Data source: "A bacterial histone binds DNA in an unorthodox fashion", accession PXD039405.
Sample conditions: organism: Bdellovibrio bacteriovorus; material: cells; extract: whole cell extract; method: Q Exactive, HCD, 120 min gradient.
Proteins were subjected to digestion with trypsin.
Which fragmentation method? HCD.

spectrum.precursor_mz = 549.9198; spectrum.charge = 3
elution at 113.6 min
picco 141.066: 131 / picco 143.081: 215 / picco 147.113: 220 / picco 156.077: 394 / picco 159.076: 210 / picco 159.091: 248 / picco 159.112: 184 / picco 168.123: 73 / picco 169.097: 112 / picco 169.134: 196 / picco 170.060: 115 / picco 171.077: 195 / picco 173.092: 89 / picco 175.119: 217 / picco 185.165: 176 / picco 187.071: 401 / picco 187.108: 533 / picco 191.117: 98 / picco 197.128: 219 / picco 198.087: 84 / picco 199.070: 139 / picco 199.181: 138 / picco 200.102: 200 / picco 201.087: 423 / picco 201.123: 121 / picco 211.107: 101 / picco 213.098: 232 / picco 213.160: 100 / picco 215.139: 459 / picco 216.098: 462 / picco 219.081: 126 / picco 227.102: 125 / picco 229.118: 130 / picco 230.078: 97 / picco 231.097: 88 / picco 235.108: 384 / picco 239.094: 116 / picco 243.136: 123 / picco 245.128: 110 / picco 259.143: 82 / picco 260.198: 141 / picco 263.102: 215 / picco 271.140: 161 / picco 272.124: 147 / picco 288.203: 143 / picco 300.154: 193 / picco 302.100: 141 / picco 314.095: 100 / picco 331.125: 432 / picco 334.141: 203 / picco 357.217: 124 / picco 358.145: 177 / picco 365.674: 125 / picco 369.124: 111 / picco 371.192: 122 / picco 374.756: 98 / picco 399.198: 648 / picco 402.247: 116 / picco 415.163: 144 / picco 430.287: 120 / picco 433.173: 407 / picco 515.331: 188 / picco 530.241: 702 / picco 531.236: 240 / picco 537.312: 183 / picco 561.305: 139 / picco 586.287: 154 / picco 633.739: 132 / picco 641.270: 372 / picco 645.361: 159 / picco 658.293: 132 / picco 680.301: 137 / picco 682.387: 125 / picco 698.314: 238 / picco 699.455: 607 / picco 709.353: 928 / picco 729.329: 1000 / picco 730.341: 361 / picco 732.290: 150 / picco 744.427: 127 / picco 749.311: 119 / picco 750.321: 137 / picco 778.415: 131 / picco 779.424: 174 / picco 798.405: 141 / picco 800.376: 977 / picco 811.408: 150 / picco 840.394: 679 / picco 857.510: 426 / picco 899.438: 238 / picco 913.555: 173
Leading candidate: TNDFAAEVAAQMK(cm)GH 75%; else anything else 25%
Peak annotations:
156.077 → y1
198.087 → b2-H2O
199.070 → b2-NH3
200.102 → y3^2
213.098 → y2
216.098 → b2
271.140 → internal-AAQ
272.124 → internal-AAE
300.154 → internal-AEV
314.095 → b3-NH3
331.125 → b3
334.141 → internal-DFA
371.192 → internal-AAEV
399.198 → y3
530.241 → y4
641.270 → y5-NH3
658.293 → y5
729.329 → y6
732.290 → b7-NH3
749.311 → b7
800.376 → y7
899.438 → y8